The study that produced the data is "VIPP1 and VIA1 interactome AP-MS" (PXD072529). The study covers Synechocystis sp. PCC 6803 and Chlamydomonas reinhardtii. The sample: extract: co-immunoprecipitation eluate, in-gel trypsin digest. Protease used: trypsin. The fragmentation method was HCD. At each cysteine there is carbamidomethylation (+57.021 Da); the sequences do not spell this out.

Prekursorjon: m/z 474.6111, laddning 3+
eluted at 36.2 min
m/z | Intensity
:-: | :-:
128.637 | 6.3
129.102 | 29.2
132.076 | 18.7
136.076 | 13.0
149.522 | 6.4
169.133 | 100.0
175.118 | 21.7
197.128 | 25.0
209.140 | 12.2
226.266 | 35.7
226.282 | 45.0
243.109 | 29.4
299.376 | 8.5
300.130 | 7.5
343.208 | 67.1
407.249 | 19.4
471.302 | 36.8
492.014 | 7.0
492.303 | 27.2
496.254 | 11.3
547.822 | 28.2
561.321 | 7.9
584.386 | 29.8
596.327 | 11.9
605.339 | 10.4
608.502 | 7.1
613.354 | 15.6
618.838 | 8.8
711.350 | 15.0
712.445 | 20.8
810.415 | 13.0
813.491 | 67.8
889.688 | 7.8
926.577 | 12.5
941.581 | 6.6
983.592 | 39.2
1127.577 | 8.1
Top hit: PVNQGITQLKPAR (0.99)
Modifications: none | Mass error: -2.5 ppm | Share of listed intensity explained: 67% | Taxon: Chlamydomonas reinhardtii | Stretches of unproven order: P1-V2, N3-Q4, P11-A12
Fragment matches: a2 169.133; y1 175.118; b2 197.128; internal NQ 243.109; internal NQG 300.130; y3 343.208; y7++ 407.249; y4 471.302; y9++ 492.303; b5 496.254; y10-NH3++ 547.822; y5 584.386; y11++ 613.354; y6 712.445; y7 813.491; y8 926.577; y9 983.592